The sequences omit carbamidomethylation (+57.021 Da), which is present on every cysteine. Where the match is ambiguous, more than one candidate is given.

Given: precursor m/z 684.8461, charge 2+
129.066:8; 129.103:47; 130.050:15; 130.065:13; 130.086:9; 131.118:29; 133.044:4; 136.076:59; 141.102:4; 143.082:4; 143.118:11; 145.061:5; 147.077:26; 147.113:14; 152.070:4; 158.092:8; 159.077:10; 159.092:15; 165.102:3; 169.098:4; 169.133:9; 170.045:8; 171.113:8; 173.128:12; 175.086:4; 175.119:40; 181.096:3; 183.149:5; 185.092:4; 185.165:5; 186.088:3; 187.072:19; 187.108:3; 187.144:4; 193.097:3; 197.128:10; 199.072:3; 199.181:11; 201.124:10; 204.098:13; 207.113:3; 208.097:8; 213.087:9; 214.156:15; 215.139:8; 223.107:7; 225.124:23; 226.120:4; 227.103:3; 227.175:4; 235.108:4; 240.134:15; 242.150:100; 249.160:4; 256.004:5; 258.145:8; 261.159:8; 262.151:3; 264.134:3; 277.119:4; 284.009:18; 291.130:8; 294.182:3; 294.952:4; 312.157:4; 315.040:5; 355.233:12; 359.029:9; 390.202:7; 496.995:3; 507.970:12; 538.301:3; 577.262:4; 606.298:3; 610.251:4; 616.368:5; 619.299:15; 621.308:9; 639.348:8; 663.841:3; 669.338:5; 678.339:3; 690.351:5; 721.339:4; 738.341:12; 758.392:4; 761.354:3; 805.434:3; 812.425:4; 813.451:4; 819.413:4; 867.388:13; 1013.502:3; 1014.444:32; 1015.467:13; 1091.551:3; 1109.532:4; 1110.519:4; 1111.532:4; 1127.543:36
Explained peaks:
147.077 y1
204.098 y2
291.130 y3
610.251 y6
738.341 y7
867.388 y8
1014.444 y9
1127.543 y10
242.150 b2
355.233 b3
129.066 y1-H2O
130.050 y1-NH3
186.088 y2-H2O
187.072 y2-NH3
1109.532 y10-H2O
1110.519 y10-NH3
619.299 y11-H2O²⁺
225.124 b2-NH3
214.156 a2
390.202 int. IFE
1111.532 y10-NH3 13C
ID: IQIFEKGDFSGQ (prob. 99%)
Modifications: none; Theoretical neutral mass: 1367.6721 Da; Precursor mass error: +4.0 ppm; Backbone bonds with an ion: 8 of 11; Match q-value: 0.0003; Protein: Gamma-crystallin S (CRYGS, P22914); Species: Homo sapiens; Termini: one end was not made by the enzyme; Order not shown by the fragments: I1-Q2, G7-F9

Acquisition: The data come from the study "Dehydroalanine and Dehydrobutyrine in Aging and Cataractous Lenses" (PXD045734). The sample material stems from Homo sapiens. Sample details: material: lens fiber cells; extract: urea-insoluble fraction; lens region: outer nucleus. The proteins were cleaved with trypsin. The mass spectrometer used was Q Exactive, with HCD as the fragmentation method.